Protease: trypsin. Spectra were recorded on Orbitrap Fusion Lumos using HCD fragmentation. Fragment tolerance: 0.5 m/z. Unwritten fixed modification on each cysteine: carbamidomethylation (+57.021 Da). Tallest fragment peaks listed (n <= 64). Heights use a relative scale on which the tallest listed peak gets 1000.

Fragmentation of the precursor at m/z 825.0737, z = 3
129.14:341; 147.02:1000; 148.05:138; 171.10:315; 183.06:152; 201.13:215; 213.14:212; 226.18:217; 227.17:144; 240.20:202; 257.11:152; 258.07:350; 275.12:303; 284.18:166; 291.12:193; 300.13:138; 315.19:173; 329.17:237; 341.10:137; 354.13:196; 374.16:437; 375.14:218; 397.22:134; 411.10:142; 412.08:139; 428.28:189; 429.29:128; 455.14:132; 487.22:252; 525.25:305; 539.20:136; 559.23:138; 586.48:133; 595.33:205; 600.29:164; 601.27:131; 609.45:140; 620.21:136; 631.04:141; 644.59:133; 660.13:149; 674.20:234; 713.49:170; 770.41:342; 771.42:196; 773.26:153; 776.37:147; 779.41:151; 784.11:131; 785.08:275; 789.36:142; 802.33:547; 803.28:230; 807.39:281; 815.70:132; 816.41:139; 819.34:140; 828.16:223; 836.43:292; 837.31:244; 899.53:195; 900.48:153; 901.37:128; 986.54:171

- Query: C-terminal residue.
  Lysine [K].

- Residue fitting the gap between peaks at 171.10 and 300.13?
  Taking the difference yields 129.03, in agreement with glutamate (E), residue mass 129.04.

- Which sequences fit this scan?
  1. VAEQMDQPQQTACSEGLLIVQK: confident

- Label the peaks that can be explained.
  y1	147.02
b2	171.10
y2-H2O	257.11
y2-NH3	258.07
y2	275.12
b3	300.13
y3	374.16
b4-NH3	411.10
y4	487.22
b5	559.23
y5	600.29
y11++	609.45
y12++	660.13
b6	674.20
y6	713.49
y7	770.41
y7 13C	771.42
b7	802.33
b7 13C	803.28
precursor-H2O+++	819.34
y15++	836.43
y8	899.53
y9	986.54

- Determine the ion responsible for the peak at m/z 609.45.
  At m/z 609.45 the ion is y11++, which denotes the last 11 residues (ACSEGLLIVQK), charge 2+.

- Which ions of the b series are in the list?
  b2, b3, b5, b6 and b7.

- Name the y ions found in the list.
  y1, y2, y3, y4, y5, y6, y7, y8, y9, y11, y12 and y15.

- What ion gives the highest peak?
  The peak at m/z 147.02 is the ion y1, which here means the last residue (K), charge 1+.